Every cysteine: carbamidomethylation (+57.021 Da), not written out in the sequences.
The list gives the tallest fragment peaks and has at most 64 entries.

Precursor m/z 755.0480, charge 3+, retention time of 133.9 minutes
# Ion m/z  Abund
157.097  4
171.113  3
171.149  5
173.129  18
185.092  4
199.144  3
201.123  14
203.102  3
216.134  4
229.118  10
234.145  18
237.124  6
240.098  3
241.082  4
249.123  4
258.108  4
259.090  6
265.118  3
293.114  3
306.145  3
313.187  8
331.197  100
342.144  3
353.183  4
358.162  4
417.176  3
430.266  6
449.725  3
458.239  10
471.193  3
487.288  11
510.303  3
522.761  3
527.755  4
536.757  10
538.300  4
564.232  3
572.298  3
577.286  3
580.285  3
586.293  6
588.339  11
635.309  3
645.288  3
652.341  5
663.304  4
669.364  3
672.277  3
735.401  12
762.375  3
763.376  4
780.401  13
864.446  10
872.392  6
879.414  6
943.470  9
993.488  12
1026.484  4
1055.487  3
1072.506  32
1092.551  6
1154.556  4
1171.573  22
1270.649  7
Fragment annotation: 331.20: y3 | 1072.51: b9 | 1171.57: b10 | 173.13: a2 | 234.15: y2 | 201.12: b2 | 780.40: b7 | 993.49: y9 | 735.40: y7 | 588.34: y6 | 487.29: y5 | 229.12: int(EV) | 536.76: b9(2+) | 864.45: y8 | 943.47: b8 | 313.19: y3-H2O | 1270.65: b11 | 586.29: b10(2+) | 430.27: y4 | 259.09: int(EE) | 1092.55: y10 | 171.15: int(VV-CO) | 652.34: b6 | 185.09: int(PS) | 216.13: y2-H2O | 358.16: int(VEE) | 249.12: int(FT) | 538.30: b5 | 527.76: b9-H2O(2+) | 241.08: int(EE-H2O) | 157.10: y3-H2O(2+) | 763.38: b7-NH3 | 1154.56: b10-NH3 | 293.11: int(YE) | 1055.49: b9-NH3 | 577.29: b10-H2O(2+) | 635.31: b6-NH3 | 265.12: int(YE-CO) | 199.14: int(VV) | 510.30: a5 | 306.15: int(FTG)
Leading candidate: SLSLHNQYEVVEEFTGVPSK
Confidence: 99%
Close rivals: none
Formula: C101H155N25O34
Theoretical neutral mass: 2262.1168 Da
Share of listed intensity explained: 83%
Cleavages seen: 15 of 19
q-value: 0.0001
From protein: Nematode cuticle collagen N-terminal domain-containing protein (col-81, Q20135)
Location: 62-81
Neutral mass: 2262.122 Da
Residues the ladder does not order: S1-L2, S3-H5, S19-K20

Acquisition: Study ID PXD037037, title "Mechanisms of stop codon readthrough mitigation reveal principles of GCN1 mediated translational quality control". Species in the dataset: Caenorhabditis elegans and Homo sapiens. The proteins were cleaved with trypsin. Instrument = Q Exactive HF; fragmentation = HCD.